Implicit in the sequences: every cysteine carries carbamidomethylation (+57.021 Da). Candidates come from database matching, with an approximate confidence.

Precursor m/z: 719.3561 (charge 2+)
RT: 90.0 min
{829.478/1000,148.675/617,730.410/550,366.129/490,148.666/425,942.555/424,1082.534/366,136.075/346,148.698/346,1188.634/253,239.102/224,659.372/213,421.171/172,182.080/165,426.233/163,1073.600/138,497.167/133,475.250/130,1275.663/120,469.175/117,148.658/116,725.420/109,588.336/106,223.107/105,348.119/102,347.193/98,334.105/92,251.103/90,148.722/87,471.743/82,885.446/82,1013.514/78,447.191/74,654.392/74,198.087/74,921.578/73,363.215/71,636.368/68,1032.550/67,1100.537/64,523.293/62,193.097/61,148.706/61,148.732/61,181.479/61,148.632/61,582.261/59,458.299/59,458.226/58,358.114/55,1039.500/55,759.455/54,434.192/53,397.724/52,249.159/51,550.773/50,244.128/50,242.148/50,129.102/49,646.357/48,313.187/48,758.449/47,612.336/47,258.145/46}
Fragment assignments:
* 182.080 = y1
* 239.102 = y2
* 725.420 = b8
* 885.446 = b9
* 1013.514 = b11
* 1100.537 = b12
* 636.368 = b7-H2O
* 1082.534 = b12-H2O
* 136.075 = immonium Y
Likeliest peptide: LPAVSSVACGASVGY, 99%
Modified residues: only the fixed ones
Theoretical neutral mass: 1436.6970 Da
Error: +0.5 ppm
Backbone bonds with an ion: 6 of 14
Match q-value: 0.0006
Order taken from the database: L1-A8, G10-A11

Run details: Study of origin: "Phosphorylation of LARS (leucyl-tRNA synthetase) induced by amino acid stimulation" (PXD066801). Sample species: Homo sapiens. The study asks which post-translational modifications leucyl-tRNA synthetase (LARS) acquires when cells are stimulated with amino acids, linked to its lysosomal, mTORC1-activating role. FLAG-tagged LARS expressed in HEK293T cells was affinity-purified after 24 h amino acid starvation or after 1 h amino acid restimulation, and the LARS gel band was analysed for phosphorylation. Recorded for this sample: strain: HEK293T; material: cells; genotype: overexpression of FLAG-tagged LARS; extract: anti-FLAG affinity purification, in-gel digest of LARS band. For digestion, trypsin was used. The data come from Orbitrap Eclipse.